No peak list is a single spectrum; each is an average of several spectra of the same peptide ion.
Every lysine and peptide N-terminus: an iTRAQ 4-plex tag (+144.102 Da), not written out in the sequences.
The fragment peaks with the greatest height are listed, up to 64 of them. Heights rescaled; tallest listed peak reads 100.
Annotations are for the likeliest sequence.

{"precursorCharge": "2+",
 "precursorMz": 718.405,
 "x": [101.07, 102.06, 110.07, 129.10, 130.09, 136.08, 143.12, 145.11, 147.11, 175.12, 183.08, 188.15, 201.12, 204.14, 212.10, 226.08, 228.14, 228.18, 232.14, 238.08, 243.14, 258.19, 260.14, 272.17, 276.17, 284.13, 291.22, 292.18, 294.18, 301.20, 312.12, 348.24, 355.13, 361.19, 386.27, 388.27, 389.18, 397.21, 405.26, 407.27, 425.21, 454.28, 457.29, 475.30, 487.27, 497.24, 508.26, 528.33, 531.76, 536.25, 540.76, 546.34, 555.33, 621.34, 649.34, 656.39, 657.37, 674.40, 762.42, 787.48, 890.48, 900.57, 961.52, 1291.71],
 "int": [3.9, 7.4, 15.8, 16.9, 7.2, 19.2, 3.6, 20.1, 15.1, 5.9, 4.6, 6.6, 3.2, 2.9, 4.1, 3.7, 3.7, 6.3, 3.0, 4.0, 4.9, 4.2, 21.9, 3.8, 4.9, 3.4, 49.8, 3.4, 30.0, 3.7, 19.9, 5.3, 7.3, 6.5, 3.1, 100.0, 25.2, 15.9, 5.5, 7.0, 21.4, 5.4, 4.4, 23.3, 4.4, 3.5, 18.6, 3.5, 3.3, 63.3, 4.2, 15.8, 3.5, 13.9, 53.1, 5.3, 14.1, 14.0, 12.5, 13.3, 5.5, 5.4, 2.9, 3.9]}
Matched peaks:
- y1, 291.22
- y2, 388.27
- y3, 475.30
- y4, 546.34
- y5, 674.40
- y6, 787.48
- y7, 900.57
- b1, 260.14
- b2, 389.18
- b3, 536.25
- b4, 649.34
- b5, 762.42
- b6, 890.48
- b7, 961.52
- y3-H2O, 457.29
- y4-H2O, 528.33
- y5-H2O, 656.39
- y5-NH3, 657.37
- a1, 232.14
- a2, 361.19
- a3, 508.26
- a4, 621.34
- immonium Q, 101.07
- immonium E, 102.06
- cleaved tag, 145.11
What it could be:
* DEFLIQASPK (confidence 99%)
Monoisotopic mass: 1434.7962 Da | Explained intensity: 63% | Bond coverage: 9 of 9 | Residues whose order the peaks leave open: none

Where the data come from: Organism(s): Plasmodium falciparum. Acquired with HCD fragmentation.